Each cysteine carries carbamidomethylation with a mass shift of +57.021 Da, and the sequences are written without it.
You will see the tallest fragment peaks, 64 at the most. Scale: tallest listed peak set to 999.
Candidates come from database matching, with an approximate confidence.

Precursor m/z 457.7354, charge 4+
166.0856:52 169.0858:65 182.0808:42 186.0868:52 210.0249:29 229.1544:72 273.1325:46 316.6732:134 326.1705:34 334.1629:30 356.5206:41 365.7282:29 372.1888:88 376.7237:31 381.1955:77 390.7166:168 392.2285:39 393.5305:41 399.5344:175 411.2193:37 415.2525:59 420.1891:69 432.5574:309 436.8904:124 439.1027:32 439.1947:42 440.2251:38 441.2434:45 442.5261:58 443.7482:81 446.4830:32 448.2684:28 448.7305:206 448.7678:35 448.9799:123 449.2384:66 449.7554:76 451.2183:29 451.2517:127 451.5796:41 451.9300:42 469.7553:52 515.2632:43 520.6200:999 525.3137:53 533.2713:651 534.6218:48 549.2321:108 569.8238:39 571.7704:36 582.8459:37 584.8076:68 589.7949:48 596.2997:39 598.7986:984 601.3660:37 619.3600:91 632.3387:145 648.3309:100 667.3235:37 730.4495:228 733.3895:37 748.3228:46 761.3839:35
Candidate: RADKPIAEGEEVLHTY [confident, 99%]
Chemical formula: C80H126N22O27; Theoretical neutral mass: 1826.9163 Da; Error: -2.1 ppm; Protein: SET domain-containing protein (CHLRE_09g393728v5, A0A2K3DEE8); Position in protein: 274-289; Protein's organism: Chlamydomonas reinhardtii; Neutral mass: 1826.912 Da
Ion assignments:
182.08,y1
316.67,y5²⁺
356.52,b10³⁺
372.19,y6-H2O²⁺
376.72,b7²⁺
381.20,y6²⁺
399.53,b11³⁺
420.19,y3
432.56,b12³⁺
441.24,b8²⁺
469.76,b9²⁺
515.26,y4-H2O
533.27,y4
589.79,b11-H2O²⁺
598.80,b11²⁺
632.34,y5
648.33,b12²⁺
761.38,y6

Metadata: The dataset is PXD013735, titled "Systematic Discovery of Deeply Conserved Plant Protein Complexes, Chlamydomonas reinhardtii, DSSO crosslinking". Biological source: Chlamydomonas reinhardtii. The proteins had been digested by chymotrypsin. For these measurements the instrument was Orbitrap Fusion Lumos and fragmentation was done by CID.